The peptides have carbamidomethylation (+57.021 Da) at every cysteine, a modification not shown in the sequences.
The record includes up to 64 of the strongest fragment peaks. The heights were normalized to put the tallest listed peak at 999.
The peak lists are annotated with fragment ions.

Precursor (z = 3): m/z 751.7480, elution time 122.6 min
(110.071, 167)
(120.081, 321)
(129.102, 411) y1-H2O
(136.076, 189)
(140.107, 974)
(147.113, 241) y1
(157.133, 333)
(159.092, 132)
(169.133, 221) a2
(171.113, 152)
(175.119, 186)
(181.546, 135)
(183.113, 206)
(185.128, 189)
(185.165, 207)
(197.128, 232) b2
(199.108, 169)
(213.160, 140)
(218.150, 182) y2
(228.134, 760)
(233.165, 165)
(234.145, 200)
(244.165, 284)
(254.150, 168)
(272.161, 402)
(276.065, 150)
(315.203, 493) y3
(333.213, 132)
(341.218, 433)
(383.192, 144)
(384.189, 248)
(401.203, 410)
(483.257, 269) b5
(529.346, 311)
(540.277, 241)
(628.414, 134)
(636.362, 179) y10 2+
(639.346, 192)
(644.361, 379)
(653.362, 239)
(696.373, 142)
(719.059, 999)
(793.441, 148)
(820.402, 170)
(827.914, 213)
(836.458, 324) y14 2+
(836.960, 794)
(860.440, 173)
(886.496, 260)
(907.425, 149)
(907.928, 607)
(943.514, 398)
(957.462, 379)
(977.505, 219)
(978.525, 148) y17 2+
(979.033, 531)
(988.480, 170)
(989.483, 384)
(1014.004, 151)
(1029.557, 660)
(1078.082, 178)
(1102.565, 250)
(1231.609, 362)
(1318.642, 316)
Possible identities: {"VPTANVSVVDLTCRLEK[+56.0262]PAK": "unlikely, 35%"}
Neutral mass: 2252.222 Da

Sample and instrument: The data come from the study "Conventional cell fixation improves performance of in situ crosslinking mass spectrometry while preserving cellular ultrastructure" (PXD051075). Species in the dataset: Escherichia coli and Homo sapiens. Sample conditions: strain: A549; material: cells; treatment: 4% formaldehyde fixation; dose: 1 mM labeling reagent; time: 30 min labeling; medium: Ham's F-12K with 10% FBS. Proteins were subjected to digestion with trypsin. The spectra come from Orbitrap Eclipse, and fragmentation was by HCD.